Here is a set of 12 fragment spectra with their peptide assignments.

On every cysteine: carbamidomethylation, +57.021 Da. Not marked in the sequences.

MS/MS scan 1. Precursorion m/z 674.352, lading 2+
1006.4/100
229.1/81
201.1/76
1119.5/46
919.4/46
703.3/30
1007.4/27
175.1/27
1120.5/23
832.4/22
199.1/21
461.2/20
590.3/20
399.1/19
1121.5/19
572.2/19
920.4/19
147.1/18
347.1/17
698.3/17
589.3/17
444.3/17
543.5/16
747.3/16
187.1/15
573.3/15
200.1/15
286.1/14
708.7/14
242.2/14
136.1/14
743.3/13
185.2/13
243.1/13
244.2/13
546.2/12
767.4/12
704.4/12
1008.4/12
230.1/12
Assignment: VEISSELENSLK
Assignment confidence: 99%
Could also be: n/a
Modifications: none | Calculated mass: 1346.6929 Da | Taxon: Trichodesmium erythraeum | Order not shown by the fragments: V1-E2, S10-L11
Assigned peaks:
  147.1 y1
  201.1 a2
  229.1 b2
  242.2 y2-H2O
  347.1 y3
  461.2 y4
  572.2 y5-H2O
  590.3 y5
  703.3 y6
  704.4 y6 isotope
  832.4 y7
  919.4 y8
  920.4 y8 isotope
  1006.4 y9
  1007.4 y9 isotope
  1119.5 y10
  1120.5 y10 isotope

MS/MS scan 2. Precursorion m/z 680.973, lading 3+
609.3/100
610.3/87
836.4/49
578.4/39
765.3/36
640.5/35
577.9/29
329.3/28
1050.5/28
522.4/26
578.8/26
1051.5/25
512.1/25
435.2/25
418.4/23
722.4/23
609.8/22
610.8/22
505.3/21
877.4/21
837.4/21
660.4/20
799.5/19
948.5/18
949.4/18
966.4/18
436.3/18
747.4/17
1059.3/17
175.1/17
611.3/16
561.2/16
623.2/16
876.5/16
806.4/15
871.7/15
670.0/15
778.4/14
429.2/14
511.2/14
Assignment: ENFRDDNGQENISSPYR
Assignment confidence: 99%
Could also be: n/a
Modifications: none | Calculated mass: 2039.8933 Da | Taxon: Trichodesmium erythraeum | Order not shown by the fragments: E1-E10, P15-Y16
Assigned peaks:
  175.1 y1
  435.2 y3
  505.3 y4-NH3
  522.4 y4
  609.3 y5
  660.4 b11^2+
  722.4 y6
  836.4 y7
  837.4 y7 isotope
  948.5 b8 or y8-NH3

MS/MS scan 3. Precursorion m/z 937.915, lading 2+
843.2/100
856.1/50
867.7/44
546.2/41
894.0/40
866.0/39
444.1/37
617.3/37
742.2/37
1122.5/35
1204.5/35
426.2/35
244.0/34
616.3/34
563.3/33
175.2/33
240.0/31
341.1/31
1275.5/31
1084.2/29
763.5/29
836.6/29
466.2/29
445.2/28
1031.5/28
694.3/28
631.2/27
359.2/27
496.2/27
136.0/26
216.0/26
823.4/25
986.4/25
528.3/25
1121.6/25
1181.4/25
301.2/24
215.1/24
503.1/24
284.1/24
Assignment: GWEYAM(ox)NALEMGSLMR
Assignment confidence: 90%
Could also be: n/a
Modifications: oxidation on M6 | Calculated mass: 1873.8161 Da | Taxon: Trichodesmium erythraeum | Order not shown by the fragments: G1-W2, E3-M6, N7-L9, G12-M15
Assigned peaks:
  136.0 imm(Y)
  175.2 y1
  216.0 a2
  244.0 b2
  563.3 y5
  694.3 y6
  823.4 y7
  1121.6 y10
  1181.4 b10

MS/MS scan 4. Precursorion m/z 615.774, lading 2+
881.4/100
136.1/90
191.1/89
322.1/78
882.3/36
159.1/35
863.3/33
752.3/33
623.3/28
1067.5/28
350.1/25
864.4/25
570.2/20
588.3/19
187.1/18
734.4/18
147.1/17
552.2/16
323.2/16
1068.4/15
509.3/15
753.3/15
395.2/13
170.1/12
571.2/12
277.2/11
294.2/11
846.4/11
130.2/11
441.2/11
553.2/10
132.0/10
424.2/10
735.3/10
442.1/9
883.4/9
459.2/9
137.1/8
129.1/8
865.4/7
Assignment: YWEENNTFK
Assignment confidence: 99%
Could also be: n/a
Modifications: none | Calculated mass: 1229.5353 Da | Taxon: Trichodesmium erythraeum | Order not shown by the fragments: none
Assigned peaks:
  129.1 y1-H2O
  147.1 y1
  159.1 imm(W)
  277.2 y2-NH3
  294.2 y2
  322.1 a2
  350.1 b2
  395.2 y3
  441.2 y7^2+
  509.3 y4
  623.3 y5
  734.4 y6-H2O
  752.3 y6
  753.3 y6 isotope
  881.4 y7
  882.3 y7 isotope
  1067.5 y8
  1068.4 y8 isotope

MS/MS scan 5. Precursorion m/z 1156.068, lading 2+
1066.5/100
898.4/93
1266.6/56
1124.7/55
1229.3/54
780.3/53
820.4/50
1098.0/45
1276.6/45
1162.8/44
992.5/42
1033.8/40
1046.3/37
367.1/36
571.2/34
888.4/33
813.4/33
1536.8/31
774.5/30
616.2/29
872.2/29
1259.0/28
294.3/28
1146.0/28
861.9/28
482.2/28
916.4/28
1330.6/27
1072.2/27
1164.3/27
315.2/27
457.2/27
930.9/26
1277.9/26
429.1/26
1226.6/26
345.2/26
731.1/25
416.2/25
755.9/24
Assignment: WQNPWTGEVM(ox)PAGPNTALGLR
Assignment confidence: 90%
Could also be: n/a
Modifications: oxidation on M10 | Calculated mass: 2310.1215 Da | Taxon: Trichodesmium erythraeum | Order not shown by the fragments: W1-Q2, P4-T6, G7-M10, P11-A12, G13-L18, G19-R21
Assigned peaks:
  315.2 b2
  345.2 y3
  429.1 b3
  813.4 b6
  898.4 y9
  1066.5 y11

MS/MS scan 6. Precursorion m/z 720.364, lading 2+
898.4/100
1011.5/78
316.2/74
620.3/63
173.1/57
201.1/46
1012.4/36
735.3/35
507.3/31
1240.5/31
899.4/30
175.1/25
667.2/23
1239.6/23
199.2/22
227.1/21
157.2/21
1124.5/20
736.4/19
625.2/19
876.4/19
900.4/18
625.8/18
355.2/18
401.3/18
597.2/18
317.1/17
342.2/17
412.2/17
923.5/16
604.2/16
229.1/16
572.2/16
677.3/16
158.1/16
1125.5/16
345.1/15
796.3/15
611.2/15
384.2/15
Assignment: SIDLLYDSCVVR
Assignment confidence: 99%
Could also be: n/a
Modifications: only the fixed ones | Calculated mass: 1438.7126 Da | Taxon: Trichodesmium erythraeum | Order not shown by the fragments: S1-I2, S8-V11
Assigned peaks:
  157.2 y1-H2O
  173.1 a2
  175.1 y1
  201.1 b2
  316.2 b3
  355.2 y3-H2O
  401.3 a4
  412.2 b4-NH3
  620.3 y5
  677.3 y11^2+ or a6
  735.3 y6
  736.4 y6 isotope
  898.4 y7
  899.4 y7 isotope
  1011.5 y8
  1012.4 y8 isotope
  1124.5 y9
  1125.5 y9 isotope
  1239.6 y10

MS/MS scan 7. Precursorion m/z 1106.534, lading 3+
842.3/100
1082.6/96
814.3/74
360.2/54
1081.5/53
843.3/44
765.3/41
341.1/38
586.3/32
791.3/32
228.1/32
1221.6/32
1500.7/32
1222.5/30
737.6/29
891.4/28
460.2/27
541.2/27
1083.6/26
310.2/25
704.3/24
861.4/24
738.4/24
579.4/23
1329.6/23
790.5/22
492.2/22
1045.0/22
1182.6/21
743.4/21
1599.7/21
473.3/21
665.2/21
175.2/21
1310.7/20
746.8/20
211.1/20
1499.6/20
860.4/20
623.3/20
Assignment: DREVENVPENFYNIVFMNSETGFILGQR
Assignment confidence: 99%
Could also be: n/a
Modifications: none | Calculated mass: 3316.5823 Da | Taxon: Trichodesmium erythraeum | Order not shown by the fragments: D1-N6, P8-N10, N13-I14, F16-M17, N18-E20, G22-F23, G26-Q27
Assigned peaks:
  175.2 y1
  360.2 y3
  473.3 y4
  586.3 y5
  665.2 b11^2+
  743.4 b6
  746.8 b12^2+
  790.5 y7
  814.3 a7
  842.3 b7
  843.3 b7 isotope
  860.4 b14^2+
  891.4 y8
  1182.6 b10
  1221.6 y11
  1222.5 y11 isotope
  1329.6 b11
  1499.6 y13

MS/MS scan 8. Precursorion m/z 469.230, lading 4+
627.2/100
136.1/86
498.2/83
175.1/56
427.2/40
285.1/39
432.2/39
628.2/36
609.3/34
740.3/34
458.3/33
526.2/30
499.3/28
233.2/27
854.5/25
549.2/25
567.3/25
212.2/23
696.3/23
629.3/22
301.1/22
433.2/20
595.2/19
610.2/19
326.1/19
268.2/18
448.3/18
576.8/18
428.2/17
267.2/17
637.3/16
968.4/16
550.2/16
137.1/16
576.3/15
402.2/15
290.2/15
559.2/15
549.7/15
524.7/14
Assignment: LFFHYTPNNLEAHDR
Assignment confidence: 99%
Could also be: n/a
Modifications: none | Calculated mass: 1872.8907 Da | Taxon: Trichodesmium erythraeum | Order not shown by the fragments: L1-P7
Assigned peaks:
  136.1 imm(Y)
  175.1 y1
  233.2 a2
  290.2 y2
  427.2 y3
  498.2 y4
  499.3 y4 isotope
  559.2 b9-NH3^2+ or b9-H2O^2+
  609.3 y5-H2O
  627.2 y5
  628.2 y5 isotope
  740.3 y6
  854.5 y7
  968.4 y8

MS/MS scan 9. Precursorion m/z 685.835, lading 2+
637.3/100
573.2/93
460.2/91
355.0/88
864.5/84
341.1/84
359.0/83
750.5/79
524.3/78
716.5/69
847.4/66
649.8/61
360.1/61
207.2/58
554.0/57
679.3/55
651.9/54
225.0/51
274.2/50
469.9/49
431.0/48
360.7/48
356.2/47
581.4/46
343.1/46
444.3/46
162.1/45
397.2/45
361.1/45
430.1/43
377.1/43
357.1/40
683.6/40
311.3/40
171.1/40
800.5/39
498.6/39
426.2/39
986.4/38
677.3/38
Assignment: FSGSQNLLM(ox)TEK
Assignment confidence: 90%
Could also be: n/a
Modifications: oxidation on M9 | Calculated mass: 1369.6548 Da | Taxon: Trichodesmium erythraeum | Order not shown by the fragments: F1-Q5, T10-K12
Assigned peaks:
  207.2 a2
  274.2 b3-H2O
  377.1 y3
  524.3 y4
  637.3 y5
  750.5 y6
  847.4 b8
  864.5 y7

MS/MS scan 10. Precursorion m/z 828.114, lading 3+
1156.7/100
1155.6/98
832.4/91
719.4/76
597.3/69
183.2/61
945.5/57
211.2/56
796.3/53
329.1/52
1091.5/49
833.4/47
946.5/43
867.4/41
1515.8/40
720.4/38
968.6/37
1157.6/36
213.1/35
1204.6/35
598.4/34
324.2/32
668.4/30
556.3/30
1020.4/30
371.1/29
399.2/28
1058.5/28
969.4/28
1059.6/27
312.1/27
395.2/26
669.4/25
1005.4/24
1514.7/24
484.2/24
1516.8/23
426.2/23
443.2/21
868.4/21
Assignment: HFQAIAQATPDFPIIIYNIPGR
Assignment confidence: 98%
Could also be: n/a
Modifications: none | Calculated mass: 2481.3169 Da | Taxon: Trichodesmium erythraeum | Order not shown by the fragments: H1-A4, P10-F12, N18-I19, P20-R22
Assigned peaks:
  312.1 y3-NH3
  329.1 y3
  395.2 b3-H2O
  399.2 b7^2+
  484.2 b4
  556.3 y5
  597.3 b5
  598.4 b5 isotope
  668.4 b6
  719.4 y6
  720.4 y6 isotope
  796.3 b7
  832.4 y7
  833.4 y7 isotope
  867.4 b8
  868.4 b8 isotope
  945.5 y8
  946.5 y8 isotope
  968.6 b9
  969.4 b9 isotope
  1058.5 y9
  1155.6 y10
  1514.7 y13

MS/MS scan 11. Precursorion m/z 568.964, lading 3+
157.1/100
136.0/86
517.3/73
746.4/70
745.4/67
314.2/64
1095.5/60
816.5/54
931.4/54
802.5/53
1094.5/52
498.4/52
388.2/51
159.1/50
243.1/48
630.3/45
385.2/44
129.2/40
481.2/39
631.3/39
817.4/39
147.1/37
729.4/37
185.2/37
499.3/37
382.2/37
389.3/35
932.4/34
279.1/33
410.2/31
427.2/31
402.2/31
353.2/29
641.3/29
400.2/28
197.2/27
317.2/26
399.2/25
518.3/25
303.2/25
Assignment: AIAGNAIYDADIEAGIK
Assignment confidence: 99%
Could also be: n/a
Modifications: none | Calculated mass: 1703.8730 Da | Taxon: Trichodesmium erythraeum | Order not shown by the fragments: A1-I2, A3-N5, G15-I16
Assigned peaks:
  136.0 imm(Y)
  147.1 y1
  157.1 a2
  159.1 y3^2+
  185.2 b2
  317.2 y3
  388.2 y4
  399.2 a5
  400.2 y8-NH3^2+ or y8-H2O^2+
  410.2 b5-NH3
  427.2 b5
  481.2 b10^2+ or b6-NH3
  498.4 b6
  517.3 y5
  518.3 y5 isotope
  630.3 y6
  745.4 y7
  816.5 y8
  931.4 y9
  932.4 y9 isotope
  1094.5 y10

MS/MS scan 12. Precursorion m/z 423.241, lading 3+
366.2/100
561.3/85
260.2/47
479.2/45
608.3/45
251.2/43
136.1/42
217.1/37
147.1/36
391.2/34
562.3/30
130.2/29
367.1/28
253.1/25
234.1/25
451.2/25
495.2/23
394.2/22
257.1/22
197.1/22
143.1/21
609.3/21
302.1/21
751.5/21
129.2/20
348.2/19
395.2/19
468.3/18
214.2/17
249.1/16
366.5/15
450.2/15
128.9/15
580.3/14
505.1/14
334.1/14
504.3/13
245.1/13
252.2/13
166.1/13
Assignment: LHDLEVGLMLK
Assignment confidence: 99%
Could also be: n/a
Modifications: none | Calculated mass: 1266.7006 Da | Taxon: Trichodesmium erythraeum | Order not shown by the fragments: L1-H2, V6-G7
Assigned peaks:
  147.1 y1
  251.2 b2
  260.2 y2
  348.2 b3-H2O
  366.2 b3
  391.2 y3
  451.2 a4
  479.2 b4
  504.3 y4
  561.3 y5 or b10^2+
  608.3 b5
  609.3 b5 isotope

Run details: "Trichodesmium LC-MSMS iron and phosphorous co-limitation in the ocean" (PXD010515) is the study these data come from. organism=Trichodesmium erythraeum IMS101. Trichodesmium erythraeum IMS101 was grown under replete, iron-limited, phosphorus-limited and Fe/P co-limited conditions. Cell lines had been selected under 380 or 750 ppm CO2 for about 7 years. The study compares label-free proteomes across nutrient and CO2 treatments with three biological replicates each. Sample details: strain: IMS101. The proteins underwent trypsin digestion. The instrument used was Orbitrap Fusion. Expect fragment mass errors of up to 0.5 m/z.